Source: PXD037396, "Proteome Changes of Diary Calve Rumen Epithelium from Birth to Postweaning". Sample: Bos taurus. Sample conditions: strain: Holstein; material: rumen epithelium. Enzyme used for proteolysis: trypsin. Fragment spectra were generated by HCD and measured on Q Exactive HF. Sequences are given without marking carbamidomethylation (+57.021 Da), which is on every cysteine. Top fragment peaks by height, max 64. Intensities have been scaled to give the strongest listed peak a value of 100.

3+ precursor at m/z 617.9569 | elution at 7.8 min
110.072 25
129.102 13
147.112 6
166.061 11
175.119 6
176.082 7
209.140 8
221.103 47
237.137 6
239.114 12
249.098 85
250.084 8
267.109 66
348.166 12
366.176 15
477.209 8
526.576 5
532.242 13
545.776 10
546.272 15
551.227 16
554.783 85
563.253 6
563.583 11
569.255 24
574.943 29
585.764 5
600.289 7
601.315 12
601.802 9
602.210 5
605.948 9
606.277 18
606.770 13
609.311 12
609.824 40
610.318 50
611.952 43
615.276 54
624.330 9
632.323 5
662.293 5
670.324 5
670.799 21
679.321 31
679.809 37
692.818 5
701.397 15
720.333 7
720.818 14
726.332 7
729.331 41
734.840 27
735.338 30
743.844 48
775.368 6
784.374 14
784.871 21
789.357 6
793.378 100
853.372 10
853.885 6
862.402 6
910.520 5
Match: unknown
Neutral mass: 1850.849 Da